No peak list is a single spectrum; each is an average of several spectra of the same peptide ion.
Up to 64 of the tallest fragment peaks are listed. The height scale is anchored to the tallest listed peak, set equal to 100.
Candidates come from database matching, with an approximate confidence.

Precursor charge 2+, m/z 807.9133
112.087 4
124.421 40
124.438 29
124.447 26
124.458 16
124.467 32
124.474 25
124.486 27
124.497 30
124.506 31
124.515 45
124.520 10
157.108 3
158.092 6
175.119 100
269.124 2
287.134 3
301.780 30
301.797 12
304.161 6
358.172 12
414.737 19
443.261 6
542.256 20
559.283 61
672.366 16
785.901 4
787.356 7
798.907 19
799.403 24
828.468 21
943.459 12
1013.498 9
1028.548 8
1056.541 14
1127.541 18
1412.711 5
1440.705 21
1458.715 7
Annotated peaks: 175.12: y_1 +R, 304.16: y_2 +E, 559.28: y_5 +PGT, 672.37: y_6 +I, 828.47: y_7 +R, 414.74: y_7++, 358.17: b_4, 787.36: b_8, 943.46: b_9 +R, 1056.54: b_10 +I, 1440.71: b_14, 157.11: y_1-H2O, 158.09: y_1-NH3, 287.13: y_2-NH3, 542.26: y_5-NH3, 1013.50: y_9-NH3, 1127.54: y_10-NH3, 1028.55: a_10, 1412.71: a_14, 798.91: prec-H2O++, 799.40: prec-NH3++, 112.09: imm(R-NH3)
Proposed peptides:
#1 VSNGLNSDRIPGTER: good
Mods: none
Molecular formula: C65H111N23O25
Bond coverage: 6 of 14

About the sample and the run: Material from Escherichia coli was analysed. Fragmentation = HCD.